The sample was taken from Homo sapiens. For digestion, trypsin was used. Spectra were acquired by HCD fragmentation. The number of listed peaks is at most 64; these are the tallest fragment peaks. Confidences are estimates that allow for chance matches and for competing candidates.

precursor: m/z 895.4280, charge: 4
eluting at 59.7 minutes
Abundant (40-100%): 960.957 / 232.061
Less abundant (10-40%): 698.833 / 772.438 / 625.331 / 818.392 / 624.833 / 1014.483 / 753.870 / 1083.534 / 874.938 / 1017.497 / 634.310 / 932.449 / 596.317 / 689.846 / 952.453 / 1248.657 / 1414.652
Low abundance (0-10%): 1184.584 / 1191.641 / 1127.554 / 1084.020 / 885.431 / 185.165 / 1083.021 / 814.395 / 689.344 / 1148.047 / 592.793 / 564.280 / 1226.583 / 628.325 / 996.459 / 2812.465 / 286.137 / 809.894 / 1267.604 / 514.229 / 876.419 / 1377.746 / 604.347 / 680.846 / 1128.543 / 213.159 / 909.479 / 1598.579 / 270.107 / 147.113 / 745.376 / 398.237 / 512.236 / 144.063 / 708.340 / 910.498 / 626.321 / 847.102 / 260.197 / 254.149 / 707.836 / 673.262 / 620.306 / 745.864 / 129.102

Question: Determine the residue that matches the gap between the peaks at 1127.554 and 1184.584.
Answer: The distance between the peaks is 57.030, which fits the residue mass of glycine (G), 57.021.

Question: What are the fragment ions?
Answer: {"147.113": "y1 +K", "260.197": "y2 +I", "604.347": "y6", "772.438": "y8 +PA", "1191.641": "y13", "596.317": "y13(2+)", "1248.657": "y14 +G", "624.833": "y14(2+)", "689.344": "y15(2+) +E", "753.870": "y16(2+) +E", "818.392": "y17(2+) +E", "874.938": "y18(2+) +L", "932.449": "y19(2+) +D", "960.957": "y20(2+) +G", "1017.497": "y21(2+) +L", "1083.021": "y22(2+) +M", "1226.583": "y25(2+) +GTE", "213.159": "b2 +VL", "398.237": "b4 +GQ", "628.325": "b6 +TE", "814.395": "b8 +GE", "885.431": "b9 +A", "1014.483": "b10 +E", "1127.554": "b11 +L", "1184.584": "b12 +G", "1414.652": "b14 +TE", "129.102": "y1-18", "680.846": "y15-17(2+)", "809.894": "y17-17(2+)", "952.453": "y20-17(2+)", "996.459": "b10-18", "1267.604": "b13-18", "185.165": "a2", "286.137": "internal-LGD", "625.331": "y14(2+) iso1"}

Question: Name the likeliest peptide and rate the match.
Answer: VLGQTEGEAELGTEMLGDLEEEGPGGAHPAGGVMIK 99%

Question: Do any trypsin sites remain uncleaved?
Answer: None present.

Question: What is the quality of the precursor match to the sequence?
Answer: The computed m/z is 895.4302; the error is therefore -2.4 ppm.

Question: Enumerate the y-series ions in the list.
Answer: y1, y2, y6, y8, y13, y14, y15, y16, y17, y18, y19, y20, y21, y22 and y25.

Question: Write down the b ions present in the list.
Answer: b2, b4, b6, b8, b9, b10, b11, b12 and b14.